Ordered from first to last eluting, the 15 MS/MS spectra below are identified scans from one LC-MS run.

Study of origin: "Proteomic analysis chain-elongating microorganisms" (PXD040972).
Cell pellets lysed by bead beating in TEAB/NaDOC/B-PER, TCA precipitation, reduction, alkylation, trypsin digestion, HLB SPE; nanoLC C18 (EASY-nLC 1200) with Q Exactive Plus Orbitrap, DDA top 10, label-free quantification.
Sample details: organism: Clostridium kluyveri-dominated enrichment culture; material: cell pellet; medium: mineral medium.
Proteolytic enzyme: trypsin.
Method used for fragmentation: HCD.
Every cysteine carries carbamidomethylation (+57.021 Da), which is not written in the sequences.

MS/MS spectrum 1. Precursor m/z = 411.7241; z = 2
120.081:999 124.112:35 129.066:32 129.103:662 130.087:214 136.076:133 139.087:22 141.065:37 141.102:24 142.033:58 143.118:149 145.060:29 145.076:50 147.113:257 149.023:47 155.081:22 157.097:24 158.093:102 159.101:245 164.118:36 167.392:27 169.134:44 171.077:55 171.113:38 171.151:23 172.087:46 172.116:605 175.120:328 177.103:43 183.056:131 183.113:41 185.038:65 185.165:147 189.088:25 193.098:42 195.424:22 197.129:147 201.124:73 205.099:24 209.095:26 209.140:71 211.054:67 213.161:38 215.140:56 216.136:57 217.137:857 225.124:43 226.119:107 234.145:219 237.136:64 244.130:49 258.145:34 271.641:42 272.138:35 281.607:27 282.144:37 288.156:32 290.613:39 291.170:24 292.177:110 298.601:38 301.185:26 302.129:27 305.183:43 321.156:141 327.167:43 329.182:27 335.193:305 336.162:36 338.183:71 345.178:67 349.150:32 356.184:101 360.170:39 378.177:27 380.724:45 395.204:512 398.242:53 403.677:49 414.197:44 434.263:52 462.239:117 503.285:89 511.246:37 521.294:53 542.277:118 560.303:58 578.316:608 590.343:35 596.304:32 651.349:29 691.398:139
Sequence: MIGSVTSK
Reliability: 99%
Modifications: none; Calculated mass: 821.4317 Da; Precursor error: +2.4 ppm
Matched peaks:
* 147.113 = y1
* 234.145 = y2
* 335.193 = y3
* 434.263 = y4
* 521.294 = y5
* 578.316 = y6
* 691.398 = y7
* 129.103 = y1-H2O
* 130.087 = y1-NH3
* 216.136 = y2-H2O
* 503.285 = y5-H2O
* 560.303 = y6-H2O
* 217.137 = a2
* 226.119 = int. GSV-H2O
* 244.130 = int. GSV
* 258.145 = int. IGS
* 288.156 = int. SVT
* 345.178 = int. GSVT

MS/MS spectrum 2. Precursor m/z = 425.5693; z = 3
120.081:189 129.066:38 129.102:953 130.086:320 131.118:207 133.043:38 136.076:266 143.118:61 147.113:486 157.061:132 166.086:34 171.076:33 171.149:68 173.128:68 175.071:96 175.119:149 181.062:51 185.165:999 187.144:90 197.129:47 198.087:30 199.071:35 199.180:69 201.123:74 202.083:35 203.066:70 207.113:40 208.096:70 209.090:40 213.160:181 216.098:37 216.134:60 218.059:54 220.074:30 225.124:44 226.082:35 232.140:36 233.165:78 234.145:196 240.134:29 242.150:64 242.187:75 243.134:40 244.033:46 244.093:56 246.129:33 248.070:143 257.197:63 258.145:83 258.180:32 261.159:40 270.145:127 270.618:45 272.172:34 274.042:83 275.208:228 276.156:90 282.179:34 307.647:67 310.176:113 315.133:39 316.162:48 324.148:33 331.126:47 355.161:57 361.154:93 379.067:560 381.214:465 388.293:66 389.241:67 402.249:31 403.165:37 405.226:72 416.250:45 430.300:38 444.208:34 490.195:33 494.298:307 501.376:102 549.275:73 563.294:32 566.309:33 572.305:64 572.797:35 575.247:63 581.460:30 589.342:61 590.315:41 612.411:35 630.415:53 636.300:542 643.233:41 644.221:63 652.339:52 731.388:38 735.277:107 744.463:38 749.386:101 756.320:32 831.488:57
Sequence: IQSDSNELIKK
Reliability: 99%
Modifications: none; Calculated mass: 1273.6878 Da; Precursor error: -1.3 ppm
Matched peaks:
* 147.113 = y1
* 275.208 = y2
* 388.293 = y3
* 501.376 = y4
* 630.415 = y5
* 744.463 = y6
* 831.488 = y7
* 416.250 = y7^2
* 242.150 = b2
* 444.208 = b4
* 129.102 = y1-H2O
* 130.086 = y1-NH3
* 257.197 = y2-H2O
* 258.180 = y2-NH3
* 612.411 = y5-H2O
* 572.305 = y10-H2O^2
* 572.797 = y10-NH3^2
* 225.124 = b2-NH3
* 756.320 = b7-H2O

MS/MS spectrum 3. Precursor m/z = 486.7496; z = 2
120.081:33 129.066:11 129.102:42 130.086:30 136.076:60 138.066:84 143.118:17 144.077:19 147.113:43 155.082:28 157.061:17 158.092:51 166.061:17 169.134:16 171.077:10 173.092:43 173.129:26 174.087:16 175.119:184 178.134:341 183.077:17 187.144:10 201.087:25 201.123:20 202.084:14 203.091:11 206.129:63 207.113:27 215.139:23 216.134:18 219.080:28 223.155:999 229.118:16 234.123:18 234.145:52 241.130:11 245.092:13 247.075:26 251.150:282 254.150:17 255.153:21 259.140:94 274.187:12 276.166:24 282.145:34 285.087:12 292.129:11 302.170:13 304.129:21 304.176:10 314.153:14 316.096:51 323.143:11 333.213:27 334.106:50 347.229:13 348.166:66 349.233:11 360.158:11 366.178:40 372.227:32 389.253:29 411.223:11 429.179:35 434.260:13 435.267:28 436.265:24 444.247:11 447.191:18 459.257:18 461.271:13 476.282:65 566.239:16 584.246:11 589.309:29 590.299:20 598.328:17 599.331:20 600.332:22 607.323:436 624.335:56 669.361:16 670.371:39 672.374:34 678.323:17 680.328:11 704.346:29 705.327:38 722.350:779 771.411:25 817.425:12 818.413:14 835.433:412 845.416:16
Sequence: HIDMSLTR
Reliability: 99%
Modifications: none; Calculated mass: 971.4859 Da; Precursor error: -1.2 ppm
Matched peaks:
* 175.119 = y1
* 276.166 = y2
* 389.253 = y3
* 476.282 = y4
* 607.323 = y5
* 722.350 = y6
* 835.433 = y7
* 251.150 = b2
* 366.178 = b3
* 584.246 = b5
* 158.092 = y1-NH3
* 259.140 = y2-NH3
* 372.227 = y3-NH3
* 459.257 = y4-NH3
* 589.309 = y5-H2O
* 590.299 = y5-NH3
* 704.346 = y6-H2O
* 705.327 = y6-NH3
* 817.425 = y7-H2O
* 818.413 = y7-NH3
* 348.166 = b3-H2O
* 566.239 = b5-H2O
* 223.155 = a2
* 173.129 = int. SL-CO
* 187.144 = int. LT-CO
* 201.123 = int. SL
* 215.139 = int. LT
* 219.080 = int. MS
* 229.118 = int. ID
* 247.075 = int. DM
* 302.170 = int. SLT
* 316.096 = int. DMS-H2O
* 334.106 = int. DMS
* 360.158 = int. IDM
* 447.191 = int. IDMS

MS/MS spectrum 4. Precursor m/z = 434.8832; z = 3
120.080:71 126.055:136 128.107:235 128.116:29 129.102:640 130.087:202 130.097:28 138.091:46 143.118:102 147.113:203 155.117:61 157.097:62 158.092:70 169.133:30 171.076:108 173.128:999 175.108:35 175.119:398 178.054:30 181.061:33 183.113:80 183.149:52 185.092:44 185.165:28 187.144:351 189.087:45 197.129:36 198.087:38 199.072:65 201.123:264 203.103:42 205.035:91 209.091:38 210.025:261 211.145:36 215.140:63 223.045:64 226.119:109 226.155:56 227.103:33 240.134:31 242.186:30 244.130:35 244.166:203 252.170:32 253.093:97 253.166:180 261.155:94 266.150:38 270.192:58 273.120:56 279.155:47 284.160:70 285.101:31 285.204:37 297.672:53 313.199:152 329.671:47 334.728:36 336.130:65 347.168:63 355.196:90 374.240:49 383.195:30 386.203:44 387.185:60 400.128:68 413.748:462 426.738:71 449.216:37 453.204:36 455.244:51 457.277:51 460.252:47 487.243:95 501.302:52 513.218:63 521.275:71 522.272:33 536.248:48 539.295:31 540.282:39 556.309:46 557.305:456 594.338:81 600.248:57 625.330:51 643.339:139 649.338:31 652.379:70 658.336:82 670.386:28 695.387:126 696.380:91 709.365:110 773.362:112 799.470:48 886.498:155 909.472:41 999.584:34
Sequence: ESISIDHM[+15.9949]INK
Reliability: 90%
Modifications: oxidation on M8; Calculated mass: 1301.6286 Da; Precursor error: -0.6 ppm
Matched peaks:
* 147.113 = y1
* 261.155 = y2
* 374.240 = y3
* 521.275 = y4
* 658.336 = y5
* 329.671 = y5^2
* 773.362 = y6
* 387.185 = y6^2
* 487.243 = y8^2
* 129.102 = y1-H2O
* 130.087 = y1-NH3
* 244.130 = y2-NH3
* 457.277 = y4-CH4SO
* 594.338 = y5-CH4SO
* 297.672 = y5-CH4SO^2
* 709.365 = y6-CH4SO
* 455.244 = y8-CH4SO^2
* 199.072 = b2-H2O
* 189.087 = a2

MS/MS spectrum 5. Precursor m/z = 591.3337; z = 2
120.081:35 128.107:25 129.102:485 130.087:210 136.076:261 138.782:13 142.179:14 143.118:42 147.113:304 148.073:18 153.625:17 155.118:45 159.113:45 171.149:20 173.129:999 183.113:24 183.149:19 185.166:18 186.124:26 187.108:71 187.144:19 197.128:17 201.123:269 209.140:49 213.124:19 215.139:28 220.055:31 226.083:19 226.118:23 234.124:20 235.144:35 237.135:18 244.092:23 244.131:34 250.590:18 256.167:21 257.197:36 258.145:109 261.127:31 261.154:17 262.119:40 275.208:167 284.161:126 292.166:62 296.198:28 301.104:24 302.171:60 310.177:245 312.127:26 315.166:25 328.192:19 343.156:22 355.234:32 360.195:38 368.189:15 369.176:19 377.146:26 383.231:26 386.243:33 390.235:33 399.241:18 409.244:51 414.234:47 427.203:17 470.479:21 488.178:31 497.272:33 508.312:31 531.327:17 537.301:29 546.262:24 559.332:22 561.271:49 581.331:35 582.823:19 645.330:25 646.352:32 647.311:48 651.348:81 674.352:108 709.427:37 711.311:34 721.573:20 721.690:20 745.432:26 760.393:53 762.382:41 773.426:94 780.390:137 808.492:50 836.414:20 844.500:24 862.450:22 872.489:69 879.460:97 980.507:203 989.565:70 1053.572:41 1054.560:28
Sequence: KGEVM[+15.9949]IVVYK
Reliability: 99%
Modifications: oxidation on M5; Calculated mass: 1180.6526 Da; Precursor error: +0.2 ppm
Matched peaks:
* 147.113 = y1
* 310.177 = y2
* 409.244 = y3
* 508.312 = y4
* 1053.572 = y9
* 186.124 = b2
* 315.166 = b3
* 414.234 = b4
* 561.271 = b5
* 674.352 = b6
* 773.426 = b7
* 872.489 = b8
* 129.102 = y1-H2O
* 130.087 = y1-NH3
* 292.166 = y2-H2O
* 989.565 = y9-CH4SO
* 497.272 = b5-CH4SO
* 709.427 = b7-CH4SO
* 808.492 = b8-CH4SO
* 386.243 = a4
* 745.432 = a7
* 844.500 = a8
* 559.332 = parent-CH4SO^2
* 582.823 = parent-NH3^2
* 360.195 = int. VM[+15.9949]I
* 136.076 = immonium Y

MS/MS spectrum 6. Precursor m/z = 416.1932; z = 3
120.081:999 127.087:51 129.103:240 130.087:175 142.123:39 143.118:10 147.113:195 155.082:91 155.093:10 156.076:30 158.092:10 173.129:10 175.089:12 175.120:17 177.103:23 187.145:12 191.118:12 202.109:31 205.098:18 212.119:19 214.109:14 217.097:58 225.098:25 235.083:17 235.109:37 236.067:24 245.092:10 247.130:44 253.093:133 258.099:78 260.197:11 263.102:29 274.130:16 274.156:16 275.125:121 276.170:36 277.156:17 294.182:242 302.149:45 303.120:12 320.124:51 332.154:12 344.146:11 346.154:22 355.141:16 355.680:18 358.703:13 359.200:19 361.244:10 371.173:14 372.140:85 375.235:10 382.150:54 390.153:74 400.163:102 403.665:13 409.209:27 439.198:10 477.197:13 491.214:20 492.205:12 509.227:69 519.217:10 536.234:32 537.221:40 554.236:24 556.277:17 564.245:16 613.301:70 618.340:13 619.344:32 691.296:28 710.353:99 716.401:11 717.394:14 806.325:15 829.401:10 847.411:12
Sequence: FDHHPGFDFK
Reliability: 99%
Modifications: none; Calculated mass: 1245.5567 Da; Precursor error: +0.9 ppm
Matched peaks:
* 147.113 = y1
* 294.182 = y2
* 409.209 = y3
* 556.277 = y4
* 613.301 = y5
* 710.353 = y6
* 355.680 = y6^2
* 847.411 = y7
* 263.102 = b2
* 400.163 = b3
* 537.221 = b4
* 691.296 = b6
* 346.154 = b6^2
* 477.197 = b8^2
* 129.103 = y1-H2O
* 130.087 = y1-NH3
* 276.170 = y2-H2O
* 277.156 = y2-NH3
* 829.401 = y7-H2O
* 245.092 = b2-H2O
* 382.150 = b3-H2O
* 235.109 = a2
* 509.227 = a4
* 127.087 = int. PG-CO
* 155.082 = int. PG
* 177.103 = int. GF-CO
* 205.098 = int. GF
* 225.098 = int. DH-CO
* 247.130 = int. HH-CO
* 253.093 = int. DH
* 275.125 = int. HH
* 302.149 = int. PGF
* 320.124 = int. GFD
* 390.153 = int. DHH
* 564.245 = int. PGFDF
* 120.081 = immonium F

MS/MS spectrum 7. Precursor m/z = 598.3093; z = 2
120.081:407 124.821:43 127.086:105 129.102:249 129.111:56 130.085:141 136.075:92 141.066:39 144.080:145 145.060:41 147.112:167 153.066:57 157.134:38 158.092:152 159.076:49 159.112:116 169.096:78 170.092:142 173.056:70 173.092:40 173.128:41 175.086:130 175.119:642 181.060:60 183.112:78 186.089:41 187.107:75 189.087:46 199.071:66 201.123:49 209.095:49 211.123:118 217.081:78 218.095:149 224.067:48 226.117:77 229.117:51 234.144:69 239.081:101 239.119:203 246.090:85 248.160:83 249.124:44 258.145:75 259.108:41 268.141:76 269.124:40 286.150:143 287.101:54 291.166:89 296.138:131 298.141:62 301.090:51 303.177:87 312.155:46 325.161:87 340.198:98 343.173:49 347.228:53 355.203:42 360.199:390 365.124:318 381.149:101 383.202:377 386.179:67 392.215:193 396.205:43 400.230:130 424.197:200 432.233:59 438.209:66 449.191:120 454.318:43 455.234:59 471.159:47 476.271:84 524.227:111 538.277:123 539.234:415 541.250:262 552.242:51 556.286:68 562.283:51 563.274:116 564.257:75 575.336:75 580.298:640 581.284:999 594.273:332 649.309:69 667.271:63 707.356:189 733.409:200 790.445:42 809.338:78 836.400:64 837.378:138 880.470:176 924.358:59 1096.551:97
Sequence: VSEFGTVEVTK
Reliability: 90%
Modifications: none; Calculated mass: 1194.6132 Da; Precursor error: -7.7 ppm
Matched peaks:
* 147.112 = y1
* 248.160 = y2
* 347.228 = y3
* 476.271 = y4
* 575.336 = y5
* 733.409 = y7
* 880.470 = y8
* 1096.551 = y10
* 187.107 = b2
* 129.102 = y1-H2O
* 130.085 = y1-NH3
* 432.233 = y8-NH3^2
* 169.096 = b2-H2O
* 298.141 = b3-H2O
* 159.112 = a2
* 120.081 = immonium F

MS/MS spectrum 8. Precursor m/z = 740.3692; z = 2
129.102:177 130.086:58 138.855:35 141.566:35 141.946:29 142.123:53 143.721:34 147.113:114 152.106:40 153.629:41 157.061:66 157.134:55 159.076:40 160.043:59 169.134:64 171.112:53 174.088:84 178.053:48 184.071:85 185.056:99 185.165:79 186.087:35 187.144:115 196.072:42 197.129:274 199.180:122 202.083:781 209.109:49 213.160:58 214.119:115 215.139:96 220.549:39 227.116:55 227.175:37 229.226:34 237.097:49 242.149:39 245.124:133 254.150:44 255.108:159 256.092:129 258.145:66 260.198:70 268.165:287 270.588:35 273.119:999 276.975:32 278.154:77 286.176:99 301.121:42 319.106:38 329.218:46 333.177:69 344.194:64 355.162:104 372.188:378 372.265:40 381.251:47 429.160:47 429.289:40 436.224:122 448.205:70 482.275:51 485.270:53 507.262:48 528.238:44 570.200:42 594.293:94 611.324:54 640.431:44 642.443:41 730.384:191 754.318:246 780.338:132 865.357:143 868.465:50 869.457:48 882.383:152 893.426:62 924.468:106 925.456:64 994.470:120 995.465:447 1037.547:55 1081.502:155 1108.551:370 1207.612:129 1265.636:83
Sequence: NSAVILQCSASAMK
Reliability: 99%
Modifications: only the fixed ones; Calculated mass: 1478.7221 Da; Precursor error: +1.2 ppm
Matched peaks:
* 147.113 = y1
* 278.154 = y2
* 436.224 = y4
* 507.262 = y5
* 594.293 = y6
* 754.318 = y7
* 882.383 = y8
* 995.465 = y9
* 1108.551 = y10
* 1207.612 = y11
* 202.083 = b2
* 273.119 = b3
* 372.188 = b4
* 485.270 = b5
* 129.102 = y1-H2O
* 130.086 = y1-NH3
* 865.357 = y8-NH3
* 184.071 = b2-H2O
* 185.056 = b2-NH3
* 255.108 = b3-H2O
* 256.092 = b3-NH3
* 355.162 = b4-NH3
* 174.088 = a2
* 245.124 = a3
* 344.194 = a4
* 159.076 = int. SA
* 171.112 = int. AV
* 185.165 = int. VI-CO
* 199.180 = int. IL-CO
* 213.160 = int. VI
* 227.175 = int. IL
* 242.149 = int. LQ
* 258.145 = int. SAV
* 319.106 = int. CSA

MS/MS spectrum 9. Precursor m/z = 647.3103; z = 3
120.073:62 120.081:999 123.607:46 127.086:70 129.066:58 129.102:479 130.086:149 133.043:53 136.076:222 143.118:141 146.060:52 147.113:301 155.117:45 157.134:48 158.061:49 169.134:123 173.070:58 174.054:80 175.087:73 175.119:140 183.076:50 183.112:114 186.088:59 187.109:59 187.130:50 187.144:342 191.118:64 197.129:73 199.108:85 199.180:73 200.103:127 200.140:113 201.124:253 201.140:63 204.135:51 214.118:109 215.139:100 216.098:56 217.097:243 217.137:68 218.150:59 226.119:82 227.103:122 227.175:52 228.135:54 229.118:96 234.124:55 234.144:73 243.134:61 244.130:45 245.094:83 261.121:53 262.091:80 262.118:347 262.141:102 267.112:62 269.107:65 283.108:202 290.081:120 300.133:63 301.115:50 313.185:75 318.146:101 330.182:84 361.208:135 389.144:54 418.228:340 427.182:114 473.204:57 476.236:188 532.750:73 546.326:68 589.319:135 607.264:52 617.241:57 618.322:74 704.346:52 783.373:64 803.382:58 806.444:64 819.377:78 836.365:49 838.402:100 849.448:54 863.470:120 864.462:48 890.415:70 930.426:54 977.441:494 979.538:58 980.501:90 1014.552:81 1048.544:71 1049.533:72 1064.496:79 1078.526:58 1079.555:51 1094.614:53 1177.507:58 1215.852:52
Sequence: FNIDICEGQGPYKPSSK
Reliability: 99%
Modifications: only the fixed ones; Calculated mass: 1938.9146 Da; Precursor error: -2.8 ppm
Matched peaks:
* 147.113 = y1
* 234.144 = y2
* 418.228 = y4
* 546.326 = y5
* 806.444 = y7
* 863.470 = y8
* 1048.544 = y10
* 783.373 = y14^2
* 262.118 = b2
* 129.102 = y1-H2O
* 130.086 = y1-NH3
* 245.094 = b2-NH3
* 473.204 = b4-NH3
* 234.124 = a2
* 313.185 = int. KPS
* 318.146 = int. GPY
* 120.081 = immonium F
* 133.043 = immonium C(cam)
* 136.076 = immonium Y

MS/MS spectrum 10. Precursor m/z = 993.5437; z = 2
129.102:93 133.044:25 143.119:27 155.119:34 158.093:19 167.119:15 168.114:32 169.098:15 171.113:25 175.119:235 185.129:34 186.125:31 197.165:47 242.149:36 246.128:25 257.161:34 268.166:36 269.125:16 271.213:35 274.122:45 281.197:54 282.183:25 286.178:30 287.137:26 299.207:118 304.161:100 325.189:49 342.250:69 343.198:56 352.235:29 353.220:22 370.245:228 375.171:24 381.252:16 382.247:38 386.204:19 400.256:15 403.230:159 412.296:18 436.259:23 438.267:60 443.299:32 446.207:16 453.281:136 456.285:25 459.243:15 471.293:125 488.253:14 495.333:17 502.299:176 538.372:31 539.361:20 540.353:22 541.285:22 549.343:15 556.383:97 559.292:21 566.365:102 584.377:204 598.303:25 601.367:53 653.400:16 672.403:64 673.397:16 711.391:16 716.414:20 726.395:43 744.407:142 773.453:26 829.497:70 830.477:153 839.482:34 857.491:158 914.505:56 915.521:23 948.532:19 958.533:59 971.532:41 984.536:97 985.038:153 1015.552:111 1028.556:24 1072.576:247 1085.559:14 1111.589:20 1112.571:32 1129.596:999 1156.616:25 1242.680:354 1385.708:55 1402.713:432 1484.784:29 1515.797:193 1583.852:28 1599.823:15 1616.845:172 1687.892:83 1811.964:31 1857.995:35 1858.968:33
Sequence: KGLATLCIGGGQGTAVVVER
Reliability: 99%
Modifications: only the fixed ones; Calculated mass: 1985.0728 Da; Precursor error: +0.0 ppm
Matched peaks:
* 175.119 = y1
* 304.161 = y2
* 403.230 = y3
* 502.299 = y4
* 601.367 = y5
* 672.403 = y6
* 773.453 = y7
* 830.477 = y8
* 958.533 = y9
* 1015.552 = y10
* 1072.576 = y11
* 1129.596 = y12
* 1242.680 = y13
* 1402.713 = y14
* 1515.797 = y15
* 1616.845 = y16
* 1687.892 = y17
* 1857.995 = y19
* 186.125 = b2
* 299.207 = b3
* 370.245 = b4
* 471.293 = b5
* 584.377 = b6
* 744.407 = b7
* 857.491 = b8
* 914.505 = b9
* 971.532 = b10
* 1028.556 = b11
* 1156.616 = b12
* 1385.708 = b15
* 1484.784 = b16
* 1583.852 = b17
* 1811.964 = b19
* 158.093 = y1-NH3
* 287.137 = y2-NH3
* 386.204 = y3-NH3
* 1111.589 = y12-H2O
* 1112.571 = y12-NH3
* 1599.823 = y16-NH3
* 168.114 = b2-H2O
* 169.098 = b2-NH3
* 281.197 = b3-H2O
* 282.183 = b3-NH3
* 352.235 = b4-H2O
* 353.220 = b4-NH3
* 453.281 = b5-H2O
* 566.365 = b6-H2O
* 726.395 = b7-H2O
* 839.482 = b8-H2O
* 271.213 = a3
* 342.250 = a4
* 443.299 = a5
* 556.383 = a6
* 716.414 = a7
* 829.497 = a8
* 984.536 = parent-H2O^2
* 985.038 = parent-NH3^2
* 143.119 = int. GL-CO
* 171.113 = int. GL
* 185.129 = int. LA
* 242.149 = int. GLA
* 246.128 = int. LC-CO
* 268.166 = int. LAT-H2O
* 274.122 = int. LC
* 286.178 = int. LAT
* 343.198 = int. GLAT
* 375.171 = int. TLC
* 446.207 = int. ATLC
* 488.253 = int. TLCI
* 133.044 = immonium C(cam)

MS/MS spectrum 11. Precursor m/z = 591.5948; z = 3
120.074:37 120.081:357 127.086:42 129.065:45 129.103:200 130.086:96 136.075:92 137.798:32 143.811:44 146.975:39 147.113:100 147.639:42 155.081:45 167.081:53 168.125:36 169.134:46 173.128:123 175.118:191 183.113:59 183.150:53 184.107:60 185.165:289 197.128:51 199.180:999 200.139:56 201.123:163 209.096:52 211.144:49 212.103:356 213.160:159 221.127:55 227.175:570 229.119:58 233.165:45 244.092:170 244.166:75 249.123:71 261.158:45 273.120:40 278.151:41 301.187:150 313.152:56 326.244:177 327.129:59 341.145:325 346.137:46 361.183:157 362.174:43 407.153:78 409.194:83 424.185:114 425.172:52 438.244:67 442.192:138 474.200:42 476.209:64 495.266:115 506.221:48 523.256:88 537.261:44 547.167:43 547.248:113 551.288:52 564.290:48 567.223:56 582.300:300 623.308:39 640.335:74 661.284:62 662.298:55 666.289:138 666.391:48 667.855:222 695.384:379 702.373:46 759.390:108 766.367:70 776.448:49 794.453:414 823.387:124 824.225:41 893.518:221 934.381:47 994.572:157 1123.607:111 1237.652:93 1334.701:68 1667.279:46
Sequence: AGDFTFSIDGTNADADR
Reliability: 90%
Modifications: none; Calculated mass: 1771.7649 Da; Precursor error: -1.3 ppm
Matched peaks:
* 175.118 = y1
* 361.183 = y3
* 476.209 = y4
* 547.248 = y5
* 661.284 = y6
* 934.381 = y9
* 129.065 = b2
* 244.092 = b3
* 273.120 = y2-NH3
* 474.200 = b5-H2O
* 120.081 = immonium F
Looks chimeric with: IIVLPNETVVLSGHGPK (3+, m/z 591.68): y1 147.113, b2 227.175, y2 244.166, y3 301.187, b3 326.244, y4 438.244, y5 495.266, y6 582.300, y7 695.384, y8 794.453, y9 893.518, y10 994.572, y11 1123.607, y12 1237.652, y13 1334.701

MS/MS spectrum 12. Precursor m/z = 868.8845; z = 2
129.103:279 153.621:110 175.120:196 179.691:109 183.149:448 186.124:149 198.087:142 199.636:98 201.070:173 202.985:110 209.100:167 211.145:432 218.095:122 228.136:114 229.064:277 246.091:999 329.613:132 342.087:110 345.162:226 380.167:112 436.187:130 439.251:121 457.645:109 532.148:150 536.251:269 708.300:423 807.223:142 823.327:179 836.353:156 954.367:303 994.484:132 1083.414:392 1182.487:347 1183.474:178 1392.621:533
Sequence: MNVPLVEMDGDEMTR
Reliability: 99%
Modifications: none; Calculated mass: 1735.7579 Da; Precursor error: -2.0 ppm
Matched peaks:
* 175.120 = y1
* 536.251 = y4
* 708.300 = y6
* 823.327 = y7
* 954.367 = y8
* 1083.414 = y9
* 1182.487 = y10
* 1392.621 = y12
* 246.091 = b2
* 345.162 = b3
* 229.064 = b2-NH3
* 218.095 = a2
* 183.149 = int. PL-CO
* 211.145 = int. PL

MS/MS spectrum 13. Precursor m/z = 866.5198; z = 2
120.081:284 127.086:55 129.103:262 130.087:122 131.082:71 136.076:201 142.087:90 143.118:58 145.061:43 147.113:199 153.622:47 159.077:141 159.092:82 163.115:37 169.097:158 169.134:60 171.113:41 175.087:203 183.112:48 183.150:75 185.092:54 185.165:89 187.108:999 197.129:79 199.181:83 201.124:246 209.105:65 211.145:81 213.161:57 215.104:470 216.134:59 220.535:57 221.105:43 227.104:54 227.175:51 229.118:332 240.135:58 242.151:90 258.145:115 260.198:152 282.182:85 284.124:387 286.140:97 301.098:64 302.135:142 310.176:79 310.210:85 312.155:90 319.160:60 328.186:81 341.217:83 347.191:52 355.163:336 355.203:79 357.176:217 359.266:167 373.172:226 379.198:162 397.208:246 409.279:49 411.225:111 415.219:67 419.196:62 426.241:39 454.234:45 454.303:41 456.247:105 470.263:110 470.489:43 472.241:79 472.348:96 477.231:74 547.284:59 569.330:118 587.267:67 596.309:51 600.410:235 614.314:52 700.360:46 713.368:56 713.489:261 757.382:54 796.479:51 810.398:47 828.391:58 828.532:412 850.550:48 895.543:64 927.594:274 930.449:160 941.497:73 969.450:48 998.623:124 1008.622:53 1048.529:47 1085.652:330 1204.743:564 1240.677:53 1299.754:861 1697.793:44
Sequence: EVVSIPVIVTGGIIHAK
Reliability: 99%
Modifications: none; Calculated mass: 1731.0295 Da; Precursor error: -2.5 ppm
Matched peaks:
* 147.113 = y1
* 796.479 = y8
* 895.543 = y9
* 1008.622 = y10
* 1204.743 = y12
* 229.118 = b2
* 328.186 = b3
* 415.219 = b4
* 129.103 = y1-H2O
* 130.087 = y1-NH3
* 310.176 = b3-H2O
* 397.208 = b4-H2O
* 201.124 = a2

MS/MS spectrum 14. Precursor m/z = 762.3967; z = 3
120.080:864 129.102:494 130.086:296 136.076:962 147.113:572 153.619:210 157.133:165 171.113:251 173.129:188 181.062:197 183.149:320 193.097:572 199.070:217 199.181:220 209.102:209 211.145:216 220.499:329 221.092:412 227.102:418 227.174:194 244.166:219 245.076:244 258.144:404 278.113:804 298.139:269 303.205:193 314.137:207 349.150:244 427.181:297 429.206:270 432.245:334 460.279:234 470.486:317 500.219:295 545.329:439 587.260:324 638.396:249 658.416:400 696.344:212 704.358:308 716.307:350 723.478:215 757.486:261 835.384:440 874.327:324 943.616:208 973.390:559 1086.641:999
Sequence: SPCEIGDDVLIGANSVILEGVK
Reliability: 90%
Modifications: only the fixed ones; Calculated mass: 2284.1621 Da; Precursor error: +2.7 ppm
Matched peaks:
* 147.113 = y1
* 303.205 = y3
* 432.245 = y4
* 545.329 = y5
* 658.416 = y6
* 757.486 = y7
* 587.260 = b5
* 874.327 = b8
* 973.390 = b9
* 129.102 = y1-H2O
* 130.086 = y1-NH3
* 500.219 = int. PCEI

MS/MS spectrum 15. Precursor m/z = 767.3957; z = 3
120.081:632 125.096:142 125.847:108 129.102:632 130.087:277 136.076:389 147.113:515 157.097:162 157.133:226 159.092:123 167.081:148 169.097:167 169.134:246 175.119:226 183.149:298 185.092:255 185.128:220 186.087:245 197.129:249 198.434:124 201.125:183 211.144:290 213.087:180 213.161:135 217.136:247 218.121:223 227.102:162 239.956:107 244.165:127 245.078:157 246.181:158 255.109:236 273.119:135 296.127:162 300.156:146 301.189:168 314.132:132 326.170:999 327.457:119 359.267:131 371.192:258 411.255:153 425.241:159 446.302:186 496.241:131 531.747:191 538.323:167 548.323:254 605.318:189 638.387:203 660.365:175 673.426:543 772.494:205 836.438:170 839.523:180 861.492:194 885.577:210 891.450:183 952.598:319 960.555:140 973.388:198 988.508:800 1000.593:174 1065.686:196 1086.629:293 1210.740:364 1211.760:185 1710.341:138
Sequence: NASMVDEDEVPLDIVGIGSIVK
Reliability: 99%
Modifications: none; Calculated mass: 2299.1617 Da; Precursor error: +1.5 ppm
Matched peaks:
* 147.113 = y1
* 246.181 = y2
* 359.267 = y3
* 446.302 = y4
* 673.426 = y7
* 772.494 = y8
* 885.577 = y9
* 1000.593 = y10
* 1210.740 = y12
* 186.087 = b2
* 273.119 = b3
* 129.102 = y1-H2O
* 130.087 = y1-NH3
* 255.109 = b3-H2O
* 326.170 = int. EVP
* 425.241 = int. VPLD
* 538.323 = int. PLDIV